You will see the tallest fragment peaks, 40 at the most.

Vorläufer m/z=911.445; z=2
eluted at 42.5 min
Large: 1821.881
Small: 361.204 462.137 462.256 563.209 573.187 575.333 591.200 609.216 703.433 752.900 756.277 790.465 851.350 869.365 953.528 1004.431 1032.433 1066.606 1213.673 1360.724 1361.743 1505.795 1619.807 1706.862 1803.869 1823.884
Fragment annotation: 361.204 = y3; 462.137 = b5; 462.256 = y4; 575.333 = y5; 591.200 = b6-H2O; 609.216 = b6; 703.433 = y6; 752.900 = y13^2; 756.277 = b7; 790.465 = y7; 851.350 = b8-H2O; 869.365 = b8; 953.528 = y8; 1004.431 = a9; 1032.433 = b9; 1066.606 = y9; 1213.673 = y10; 1360.724 = y11; 1361.743 = y11+i; 1619.807 = y14; 1706.862 = y15; 1821.881 = prec
Rank 1: DSDGSFFLYSKLTVDK - 99%
PTMs: none
Formula: C83H124N18O28
Calculated monoisotopic mass: 1820.8832 Da
Bond coverage: 12 of 15

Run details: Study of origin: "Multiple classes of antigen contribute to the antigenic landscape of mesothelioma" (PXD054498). Origin (species): Homo sapiens. Conditions of this sample: material: pleural effusion cells; clinical group: epithelioid malignant pleural mesothelioma; extract: HLA class I peptides (W6/32 immunoprecipitation). The peptides were analyzed without enzymatic digestion. Data were collected on Bruker Daltonics timsTOF series.